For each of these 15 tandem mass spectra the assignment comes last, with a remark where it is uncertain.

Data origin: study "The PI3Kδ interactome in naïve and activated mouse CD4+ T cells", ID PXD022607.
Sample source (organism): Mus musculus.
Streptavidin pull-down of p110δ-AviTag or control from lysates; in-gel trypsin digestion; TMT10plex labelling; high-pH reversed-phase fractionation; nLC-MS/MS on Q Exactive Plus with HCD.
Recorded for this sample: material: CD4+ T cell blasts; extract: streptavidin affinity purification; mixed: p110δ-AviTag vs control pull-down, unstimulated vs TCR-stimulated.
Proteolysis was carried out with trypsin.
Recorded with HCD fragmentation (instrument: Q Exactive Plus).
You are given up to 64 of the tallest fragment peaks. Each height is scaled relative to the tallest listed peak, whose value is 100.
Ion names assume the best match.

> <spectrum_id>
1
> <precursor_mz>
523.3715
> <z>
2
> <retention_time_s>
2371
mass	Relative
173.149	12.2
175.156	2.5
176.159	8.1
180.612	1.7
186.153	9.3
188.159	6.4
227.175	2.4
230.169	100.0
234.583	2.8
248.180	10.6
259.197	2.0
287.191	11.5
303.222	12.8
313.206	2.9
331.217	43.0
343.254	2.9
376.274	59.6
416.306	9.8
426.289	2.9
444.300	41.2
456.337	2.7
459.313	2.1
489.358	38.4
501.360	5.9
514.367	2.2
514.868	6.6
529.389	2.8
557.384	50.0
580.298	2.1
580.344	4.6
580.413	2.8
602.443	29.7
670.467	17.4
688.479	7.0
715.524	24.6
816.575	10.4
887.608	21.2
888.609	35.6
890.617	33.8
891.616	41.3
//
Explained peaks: nothing assigned
Leading candidate: unidentified

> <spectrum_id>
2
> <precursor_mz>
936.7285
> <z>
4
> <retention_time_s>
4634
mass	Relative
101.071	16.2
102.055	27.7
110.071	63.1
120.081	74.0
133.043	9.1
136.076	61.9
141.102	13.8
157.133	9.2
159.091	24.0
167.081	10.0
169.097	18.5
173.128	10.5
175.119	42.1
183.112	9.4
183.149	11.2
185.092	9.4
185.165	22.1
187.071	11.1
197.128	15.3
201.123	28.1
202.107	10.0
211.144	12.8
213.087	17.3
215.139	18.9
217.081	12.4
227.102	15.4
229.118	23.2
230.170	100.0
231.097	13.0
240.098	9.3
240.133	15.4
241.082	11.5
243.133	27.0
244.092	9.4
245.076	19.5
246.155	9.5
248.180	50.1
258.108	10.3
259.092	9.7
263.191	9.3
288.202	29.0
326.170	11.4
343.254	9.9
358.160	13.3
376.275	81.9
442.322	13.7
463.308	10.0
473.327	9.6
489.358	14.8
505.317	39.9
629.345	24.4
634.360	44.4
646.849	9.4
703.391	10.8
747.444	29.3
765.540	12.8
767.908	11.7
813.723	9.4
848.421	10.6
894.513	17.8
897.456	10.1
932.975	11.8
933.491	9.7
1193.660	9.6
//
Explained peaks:
y1 +K[TMT6plex] 376.275
y2 +E 505.317
y3 +E 634.360
y4 +L 747.444
y5 +F 894.513
y8 +GEL 1193.660
b5 629.345
b10++ 646.849
b11++ +I 703.391
b12++ +E 767.908
b14++ +C[Carbamidomethyl]V 897.456
b15++ +A 932.975
int AAD 258.108
immonium Q 101.071
immonium E 102.055
immonium H 110.071
immonium F 120.081
immonium C(cam) 133.043
cleaved tag 230.170
Leading candidate: [TMT6plex]-AAAADHRQELIEC[Carbamidomethyl]VANSDEQLGELFLEEK[TMT6plex] (probable, 90%)
Source protein: Elongation factor G, mitochondrial (Gfm1, Q8K0D5); Residues: 245-273

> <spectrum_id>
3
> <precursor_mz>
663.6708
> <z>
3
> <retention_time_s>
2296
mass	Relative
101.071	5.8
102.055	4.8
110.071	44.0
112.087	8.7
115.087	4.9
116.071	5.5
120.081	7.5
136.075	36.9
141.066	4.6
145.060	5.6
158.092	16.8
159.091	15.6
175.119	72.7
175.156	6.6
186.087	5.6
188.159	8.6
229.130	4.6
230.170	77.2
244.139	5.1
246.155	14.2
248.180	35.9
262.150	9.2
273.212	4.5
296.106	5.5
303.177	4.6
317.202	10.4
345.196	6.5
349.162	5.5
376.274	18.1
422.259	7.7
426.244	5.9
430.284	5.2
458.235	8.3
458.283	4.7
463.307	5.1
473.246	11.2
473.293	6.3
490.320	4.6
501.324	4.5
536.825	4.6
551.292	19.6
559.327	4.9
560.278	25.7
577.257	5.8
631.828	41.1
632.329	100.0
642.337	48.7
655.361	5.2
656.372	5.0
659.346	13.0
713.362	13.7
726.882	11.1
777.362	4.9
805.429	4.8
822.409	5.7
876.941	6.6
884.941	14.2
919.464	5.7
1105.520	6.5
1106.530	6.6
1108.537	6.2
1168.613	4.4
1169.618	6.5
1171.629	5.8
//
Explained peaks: nothing assigned
Leading candidate: unknown

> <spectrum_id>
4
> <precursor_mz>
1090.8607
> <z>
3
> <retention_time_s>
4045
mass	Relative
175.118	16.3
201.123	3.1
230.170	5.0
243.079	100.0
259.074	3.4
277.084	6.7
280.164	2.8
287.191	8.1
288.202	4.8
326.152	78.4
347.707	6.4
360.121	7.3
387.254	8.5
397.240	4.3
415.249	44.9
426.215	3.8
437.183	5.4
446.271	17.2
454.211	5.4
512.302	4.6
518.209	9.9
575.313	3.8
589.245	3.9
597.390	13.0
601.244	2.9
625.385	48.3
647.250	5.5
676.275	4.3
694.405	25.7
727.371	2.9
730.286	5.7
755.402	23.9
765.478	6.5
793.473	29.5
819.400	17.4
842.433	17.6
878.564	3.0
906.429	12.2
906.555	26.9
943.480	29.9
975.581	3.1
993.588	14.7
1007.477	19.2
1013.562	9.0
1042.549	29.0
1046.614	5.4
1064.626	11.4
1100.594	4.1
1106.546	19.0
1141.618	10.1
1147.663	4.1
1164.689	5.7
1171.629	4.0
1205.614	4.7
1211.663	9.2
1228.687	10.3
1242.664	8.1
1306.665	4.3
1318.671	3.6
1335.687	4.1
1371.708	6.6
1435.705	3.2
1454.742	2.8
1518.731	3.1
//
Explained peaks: nothing assigned
Leading candidate: none found

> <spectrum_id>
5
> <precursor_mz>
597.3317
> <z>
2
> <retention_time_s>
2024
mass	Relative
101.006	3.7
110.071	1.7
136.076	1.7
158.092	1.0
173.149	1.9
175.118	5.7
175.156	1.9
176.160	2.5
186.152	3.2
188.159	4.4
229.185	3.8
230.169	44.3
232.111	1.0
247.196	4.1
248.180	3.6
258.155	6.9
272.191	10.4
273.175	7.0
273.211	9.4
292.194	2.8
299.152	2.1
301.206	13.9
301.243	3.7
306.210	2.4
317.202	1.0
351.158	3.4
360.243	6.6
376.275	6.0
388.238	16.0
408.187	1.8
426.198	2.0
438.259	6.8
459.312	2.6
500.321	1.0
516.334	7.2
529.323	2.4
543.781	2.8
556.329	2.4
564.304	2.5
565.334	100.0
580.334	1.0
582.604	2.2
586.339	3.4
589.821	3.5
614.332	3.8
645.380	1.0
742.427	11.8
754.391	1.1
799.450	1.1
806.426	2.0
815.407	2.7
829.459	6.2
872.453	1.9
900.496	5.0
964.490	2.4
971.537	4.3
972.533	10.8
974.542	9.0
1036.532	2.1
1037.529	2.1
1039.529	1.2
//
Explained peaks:
y1 +K[TMT6plex] 376.275
y3 +GM[Oxidation] 580.334
y5 +PE 806.426
b1 +[TMT6plex]-A 301.206
b2 +S 388.238
b4 +PE 614.332
y2-CH4SO 459.312
y3-CH4SO 516.334
y5-CH4SO 742.427
y6-CH4SO 829.459
b6-CH4SO 754.391
a1 273.211
a2 360.243
a4 586.339
parent-CH4SO++ 565.334
cleaved tag 230.169
Leading candidate: [TMT6plex]-ASPEGM[Oxidation]K[TMT6plex] (unlikely, 30%)

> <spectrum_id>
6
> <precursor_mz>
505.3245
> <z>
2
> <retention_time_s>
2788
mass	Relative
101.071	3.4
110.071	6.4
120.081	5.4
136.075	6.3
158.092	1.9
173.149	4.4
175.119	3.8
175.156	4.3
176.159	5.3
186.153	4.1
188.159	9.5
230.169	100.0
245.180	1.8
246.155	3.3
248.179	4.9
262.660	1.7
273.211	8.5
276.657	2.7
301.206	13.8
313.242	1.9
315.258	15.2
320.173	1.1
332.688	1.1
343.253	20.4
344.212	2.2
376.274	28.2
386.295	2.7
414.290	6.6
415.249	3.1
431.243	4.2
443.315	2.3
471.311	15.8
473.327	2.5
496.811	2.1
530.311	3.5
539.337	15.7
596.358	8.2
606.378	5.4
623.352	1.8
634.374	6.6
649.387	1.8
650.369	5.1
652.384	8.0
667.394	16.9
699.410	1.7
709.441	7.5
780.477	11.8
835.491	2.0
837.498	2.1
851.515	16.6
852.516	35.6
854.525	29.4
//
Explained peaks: nothing assigned
Leading candidate: unidentified

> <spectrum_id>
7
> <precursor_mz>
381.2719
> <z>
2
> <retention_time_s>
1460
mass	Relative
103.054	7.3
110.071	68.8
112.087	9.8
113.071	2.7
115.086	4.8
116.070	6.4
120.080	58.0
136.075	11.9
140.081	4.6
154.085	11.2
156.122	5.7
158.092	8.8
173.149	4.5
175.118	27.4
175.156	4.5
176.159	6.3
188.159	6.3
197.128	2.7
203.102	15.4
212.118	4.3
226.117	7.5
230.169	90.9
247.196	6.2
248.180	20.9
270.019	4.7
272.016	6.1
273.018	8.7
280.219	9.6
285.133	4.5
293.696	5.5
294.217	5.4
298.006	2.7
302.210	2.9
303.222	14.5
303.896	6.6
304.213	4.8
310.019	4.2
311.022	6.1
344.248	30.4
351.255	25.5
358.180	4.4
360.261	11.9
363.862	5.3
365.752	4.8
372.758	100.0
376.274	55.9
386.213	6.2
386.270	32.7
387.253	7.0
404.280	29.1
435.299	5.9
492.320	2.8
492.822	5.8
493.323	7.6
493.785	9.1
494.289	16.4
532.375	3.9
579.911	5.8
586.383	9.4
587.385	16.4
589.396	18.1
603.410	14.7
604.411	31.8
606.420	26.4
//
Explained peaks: nothing assigned
Leading candidate: unidentified

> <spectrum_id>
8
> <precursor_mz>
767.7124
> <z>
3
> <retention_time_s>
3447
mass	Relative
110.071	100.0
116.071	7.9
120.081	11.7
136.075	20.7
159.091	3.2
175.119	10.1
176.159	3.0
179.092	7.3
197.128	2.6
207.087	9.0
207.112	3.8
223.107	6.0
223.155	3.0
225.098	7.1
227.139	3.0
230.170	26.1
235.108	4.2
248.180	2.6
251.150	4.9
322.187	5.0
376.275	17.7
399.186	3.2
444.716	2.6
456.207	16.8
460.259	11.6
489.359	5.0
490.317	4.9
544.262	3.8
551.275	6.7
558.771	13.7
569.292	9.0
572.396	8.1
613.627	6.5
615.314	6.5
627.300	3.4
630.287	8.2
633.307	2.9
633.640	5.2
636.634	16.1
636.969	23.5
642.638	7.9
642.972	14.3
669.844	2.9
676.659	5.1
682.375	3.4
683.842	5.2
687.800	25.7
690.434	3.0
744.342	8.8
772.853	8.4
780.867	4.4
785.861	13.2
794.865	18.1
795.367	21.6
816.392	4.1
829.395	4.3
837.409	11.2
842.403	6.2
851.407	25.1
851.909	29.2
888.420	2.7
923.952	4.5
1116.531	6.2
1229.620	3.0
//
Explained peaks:
y1 +P 116.071
y15++ 829.395
b2 +[TMT6plex]-TE 460.259
b6 816.392
b8++ +RD 544.262
b10++ +GD 630.287
b11++ +D 687.800
b12++ +L 744.342
b13++ +T 794.865
b14++ +L 851.407
b13-H2O++ 785.861
b14-H2O++ 842.403
immonium H 110.071
immonium F 120.081
cleaved tag 230.170
b13++ iso1 795.367
b14++ iso1 851.909
Leading candidate: [TMT6plex]-TEPSGDRDGDDLTLHSFLP (probable, 85%)
Source protein: P-selectin glycoprotein ligand 1 (Selplg, Q62170); Residues: 379-397

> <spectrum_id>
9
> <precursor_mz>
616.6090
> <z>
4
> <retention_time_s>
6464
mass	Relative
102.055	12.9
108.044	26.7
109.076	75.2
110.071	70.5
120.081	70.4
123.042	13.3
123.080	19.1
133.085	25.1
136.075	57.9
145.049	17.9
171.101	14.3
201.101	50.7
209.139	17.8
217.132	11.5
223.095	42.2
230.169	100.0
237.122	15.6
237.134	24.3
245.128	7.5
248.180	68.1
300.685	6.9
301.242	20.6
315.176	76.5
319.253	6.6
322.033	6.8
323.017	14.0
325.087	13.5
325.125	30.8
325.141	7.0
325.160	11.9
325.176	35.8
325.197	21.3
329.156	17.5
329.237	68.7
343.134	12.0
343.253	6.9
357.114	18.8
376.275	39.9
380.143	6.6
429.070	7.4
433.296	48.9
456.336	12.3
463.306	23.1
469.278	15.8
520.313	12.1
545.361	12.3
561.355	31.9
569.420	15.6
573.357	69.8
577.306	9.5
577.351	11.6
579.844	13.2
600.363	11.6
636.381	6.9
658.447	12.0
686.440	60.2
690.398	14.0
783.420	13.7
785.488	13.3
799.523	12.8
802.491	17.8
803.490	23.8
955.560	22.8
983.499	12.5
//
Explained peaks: nothing assigned
Leading candidate: unknown

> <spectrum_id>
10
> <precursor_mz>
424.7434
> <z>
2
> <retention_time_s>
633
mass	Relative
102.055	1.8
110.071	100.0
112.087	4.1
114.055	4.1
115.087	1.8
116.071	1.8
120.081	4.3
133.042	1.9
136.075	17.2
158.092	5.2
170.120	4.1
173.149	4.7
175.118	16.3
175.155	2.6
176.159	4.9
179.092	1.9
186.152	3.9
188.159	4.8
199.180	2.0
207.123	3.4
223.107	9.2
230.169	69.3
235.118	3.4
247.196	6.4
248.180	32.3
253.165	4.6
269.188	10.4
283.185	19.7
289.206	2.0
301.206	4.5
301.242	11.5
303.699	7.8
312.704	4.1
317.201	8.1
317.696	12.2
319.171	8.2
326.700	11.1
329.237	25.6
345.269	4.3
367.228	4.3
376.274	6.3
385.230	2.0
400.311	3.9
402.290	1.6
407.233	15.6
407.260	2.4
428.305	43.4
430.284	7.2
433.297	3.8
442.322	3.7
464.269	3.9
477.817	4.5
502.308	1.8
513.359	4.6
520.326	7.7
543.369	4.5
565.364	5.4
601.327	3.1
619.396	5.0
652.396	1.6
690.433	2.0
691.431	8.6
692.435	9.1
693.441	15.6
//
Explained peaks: nothing assigned
Leading candidate: unassigned

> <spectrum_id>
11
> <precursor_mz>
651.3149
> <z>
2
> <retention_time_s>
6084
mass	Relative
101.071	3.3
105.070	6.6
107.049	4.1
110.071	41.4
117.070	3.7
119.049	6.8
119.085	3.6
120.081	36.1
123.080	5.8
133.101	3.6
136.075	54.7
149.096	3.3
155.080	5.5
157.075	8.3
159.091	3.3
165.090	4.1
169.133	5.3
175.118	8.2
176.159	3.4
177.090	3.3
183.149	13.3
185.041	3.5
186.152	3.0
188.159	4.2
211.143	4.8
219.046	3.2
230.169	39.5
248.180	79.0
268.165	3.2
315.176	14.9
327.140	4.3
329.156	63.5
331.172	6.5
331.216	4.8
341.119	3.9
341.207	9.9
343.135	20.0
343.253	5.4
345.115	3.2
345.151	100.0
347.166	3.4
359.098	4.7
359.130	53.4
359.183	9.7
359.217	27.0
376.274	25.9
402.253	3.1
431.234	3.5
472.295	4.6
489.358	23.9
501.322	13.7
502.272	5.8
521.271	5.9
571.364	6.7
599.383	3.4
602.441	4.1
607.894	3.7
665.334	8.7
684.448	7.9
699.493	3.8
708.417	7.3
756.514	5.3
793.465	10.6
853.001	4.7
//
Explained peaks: nothing assigned
Leading candidate: no confident match

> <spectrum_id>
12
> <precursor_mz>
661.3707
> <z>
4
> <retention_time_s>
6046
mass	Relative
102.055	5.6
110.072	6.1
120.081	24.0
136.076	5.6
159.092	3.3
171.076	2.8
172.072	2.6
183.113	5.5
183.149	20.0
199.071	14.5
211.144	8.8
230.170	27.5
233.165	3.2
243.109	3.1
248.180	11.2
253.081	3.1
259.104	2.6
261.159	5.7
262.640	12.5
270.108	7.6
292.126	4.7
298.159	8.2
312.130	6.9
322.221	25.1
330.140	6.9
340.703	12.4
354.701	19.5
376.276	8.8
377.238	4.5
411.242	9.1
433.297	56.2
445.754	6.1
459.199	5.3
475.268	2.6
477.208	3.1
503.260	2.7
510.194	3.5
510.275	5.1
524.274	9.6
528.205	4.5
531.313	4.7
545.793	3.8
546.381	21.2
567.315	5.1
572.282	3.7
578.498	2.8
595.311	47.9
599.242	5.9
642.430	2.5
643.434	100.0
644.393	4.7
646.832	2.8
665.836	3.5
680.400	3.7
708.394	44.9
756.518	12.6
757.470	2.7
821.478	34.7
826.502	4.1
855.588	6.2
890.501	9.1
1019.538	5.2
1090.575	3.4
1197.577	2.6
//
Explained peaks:
b1 +[TMT6plex]-F 377.238
b2 +M[Oxidation] 524.274
b3 +A 595.311
b4 +L 708.394
b5 +I 821.478
b3-CH4SO 531.313
b4-CH4SO 644.393
a3 567.315
a4 680.400
immonium F 120.081
immonium Y 136.076
cleaved tag 230.170
Leading candidate: [TMT6plex]-FM[Oxidation]ALIYAGLTPMLNPIIYSLR (possible, 40%)

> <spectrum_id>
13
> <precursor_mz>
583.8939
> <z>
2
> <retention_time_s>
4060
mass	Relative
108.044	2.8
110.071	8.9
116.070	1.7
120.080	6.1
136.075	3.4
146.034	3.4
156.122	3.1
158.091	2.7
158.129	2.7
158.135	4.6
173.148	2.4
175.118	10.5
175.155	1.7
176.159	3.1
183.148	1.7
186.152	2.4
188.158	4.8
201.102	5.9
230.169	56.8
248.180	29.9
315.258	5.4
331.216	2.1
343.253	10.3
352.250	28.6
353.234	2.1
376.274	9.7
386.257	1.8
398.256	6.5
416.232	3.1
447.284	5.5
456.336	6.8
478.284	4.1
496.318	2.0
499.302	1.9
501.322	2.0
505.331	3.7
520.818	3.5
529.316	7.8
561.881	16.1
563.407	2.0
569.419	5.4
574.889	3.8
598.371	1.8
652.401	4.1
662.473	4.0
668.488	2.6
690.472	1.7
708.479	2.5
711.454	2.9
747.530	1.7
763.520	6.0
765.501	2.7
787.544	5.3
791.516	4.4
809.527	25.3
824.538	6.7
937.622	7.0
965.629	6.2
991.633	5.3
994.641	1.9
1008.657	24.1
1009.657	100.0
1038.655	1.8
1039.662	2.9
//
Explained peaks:
y1 +R 175.118
y4 +RAP 499.302
y5 +V 598.371
y6 +I 711.454
y7 +L 824.538
b1 +[TMT6plex]-L 343.253
b2 +L 456.336
b3 +I 569.419
b4 +V 668.488
y1-NH3 158.091
a1 315.258
parent-H2O++ 574.889
cleaved tag 230.169
Leading candidate: [TMT6plex]-LLIVRAPR (unlikely, 35%) or [TMT6plex]-LLLGRLPR (unlikely, 20%)
Another sequence also explains some of the peaks.

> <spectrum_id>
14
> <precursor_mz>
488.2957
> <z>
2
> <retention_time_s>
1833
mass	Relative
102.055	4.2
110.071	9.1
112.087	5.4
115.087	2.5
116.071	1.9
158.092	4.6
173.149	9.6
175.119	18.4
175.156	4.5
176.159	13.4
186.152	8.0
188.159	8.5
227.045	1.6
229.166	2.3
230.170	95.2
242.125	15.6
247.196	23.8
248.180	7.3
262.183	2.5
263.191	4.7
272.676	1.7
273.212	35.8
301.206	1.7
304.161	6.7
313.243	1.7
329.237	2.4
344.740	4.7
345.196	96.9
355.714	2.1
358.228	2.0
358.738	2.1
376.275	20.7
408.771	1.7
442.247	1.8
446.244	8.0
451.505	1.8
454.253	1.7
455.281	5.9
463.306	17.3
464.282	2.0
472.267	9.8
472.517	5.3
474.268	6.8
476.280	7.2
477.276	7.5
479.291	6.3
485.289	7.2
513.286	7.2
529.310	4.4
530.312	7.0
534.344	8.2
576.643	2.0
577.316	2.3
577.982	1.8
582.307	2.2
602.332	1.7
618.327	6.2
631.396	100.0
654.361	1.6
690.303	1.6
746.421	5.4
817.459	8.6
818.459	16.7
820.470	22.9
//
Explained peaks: nothing assigned
Leading candidate: not identified

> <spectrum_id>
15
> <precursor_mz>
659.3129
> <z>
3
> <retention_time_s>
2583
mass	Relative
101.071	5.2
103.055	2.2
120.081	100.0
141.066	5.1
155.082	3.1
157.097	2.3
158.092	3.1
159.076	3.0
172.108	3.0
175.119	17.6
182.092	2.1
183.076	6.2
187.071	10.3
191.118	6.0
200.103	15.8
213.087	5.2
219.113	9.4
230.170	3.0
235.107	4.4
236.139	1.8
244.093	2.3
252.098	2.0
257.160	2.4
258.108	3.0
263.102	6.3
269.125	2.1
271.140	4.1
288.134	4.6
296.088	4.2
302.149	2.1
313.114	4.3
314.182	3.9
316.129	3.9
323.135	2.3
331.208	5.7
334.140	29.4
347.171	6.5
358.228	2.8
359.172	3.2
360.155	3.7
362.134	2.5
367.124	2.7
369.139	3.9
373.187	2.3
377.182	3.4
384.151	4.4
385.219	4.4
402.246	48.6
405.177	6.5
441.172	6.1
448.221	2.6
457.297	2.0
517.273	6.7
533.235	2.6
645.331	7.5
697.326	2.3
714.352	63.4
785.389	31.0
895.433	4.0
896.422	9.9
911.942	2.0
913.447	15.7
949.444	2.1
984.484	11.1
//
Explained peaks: nothing assigned
Leading candidate: no confident match